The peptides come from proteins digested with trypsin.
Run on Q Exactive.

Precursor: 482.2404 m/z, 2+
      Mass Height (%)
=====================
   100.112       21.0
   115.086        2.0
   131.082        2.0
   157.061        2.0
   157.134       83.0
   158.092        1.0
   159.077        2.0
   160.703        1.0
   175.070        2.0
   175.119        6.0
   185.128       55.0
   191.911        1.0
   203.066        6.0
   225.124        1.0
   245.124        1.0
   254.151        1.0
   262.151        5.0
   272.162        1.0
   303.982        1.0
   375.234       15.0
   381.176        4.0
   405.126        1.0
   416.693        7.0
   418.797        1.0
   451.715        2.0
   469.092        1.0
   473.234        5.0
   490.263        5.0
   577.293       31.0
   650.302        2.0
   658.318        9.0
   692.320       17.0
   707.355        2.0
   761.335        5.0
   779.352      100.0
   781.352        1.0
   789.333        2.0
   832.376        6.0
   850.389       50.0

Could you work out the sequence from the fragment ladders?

The precursor sits at m/z 482.2404 with charge 2+, so the neutral mass is 962.466 Da.

y series (read from the C-terminus; start 19.018, water plus a proton):
y1 175.119: +156.101 = R
y2 262.151: +87.032 = S
y3 375.234: +113.083 = L/I
y4 490.263: +115.029 = D
y5 577.293: +87.030 = S
y6 692.320: +115.027 = D
y7 779.352: +87.032 = S
y8 850.389: +71.037 = A
End of the y ladder to MH+: 113.08 = L/I

With a proton (1.007) as the starting point, the b ladder from the N-terminus reads:
b2 185.128: +184.121 = a gap consistent with A + L/I
b3 272.162: +87.034 = S

We match the spectrum to LASDSDLSR, calculated mass 962.467 Da. The masses do not tell L from I, so that choice is not read from the ladders.

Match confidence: 99%
Fragment annotation: internal-AS-CO 131.082, a2 157.134, y1-NH3 158.092, internal-AS 159.077, internal-SD-CO 175.070, y1 175.119, b2 185.128, internal-SD 203.066, y2-NH3 245.124, b3-H2O 254.151, y2 262.151, b3 272.162, y3 375.234, y7-H2O^2+ 381.176, internal-SDSD 405.126, y8-H2O^2+ 416.693, precursor-H2O^2+ 473.234, y4 490.263, y5 577.293, y6 692.320, y7-H2O 761.335, y7 779.352, y8-H2O 832.376, y8 850.389